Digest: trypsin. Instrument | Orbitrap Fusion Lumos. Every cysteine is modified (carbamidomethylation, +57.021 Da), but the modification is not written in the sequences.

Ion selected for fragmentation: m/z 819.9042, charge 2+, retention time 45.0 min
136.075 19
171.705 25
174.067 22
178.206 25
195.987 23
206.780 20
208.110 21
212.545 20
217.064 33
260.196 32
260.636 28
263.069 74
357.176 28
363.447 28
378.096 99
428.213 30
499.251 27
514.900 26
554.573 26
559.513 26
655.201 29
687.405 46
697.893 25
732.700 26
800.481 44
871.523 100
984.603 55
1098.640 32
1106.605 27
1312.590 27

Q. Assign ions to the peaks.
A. 260.196 -> y2, 687.405 -> y6, 800.481 -> y7, 871.523 -> y8, 984.603 -> y9, 1098.640 -> y10, 263.069 -> b2, 378.096 -> b3, 655.201 -> b5, 357.176 -> internal IQD, 428.213 -> internal AIQD, 136.075 -> immonium Y

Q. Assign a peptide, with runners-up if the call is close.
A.
1. M[Oxidation]DDYNIAIQDAILK (secure)

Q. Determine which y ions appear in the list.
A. y2, y6, y7, y8, y9 and y10.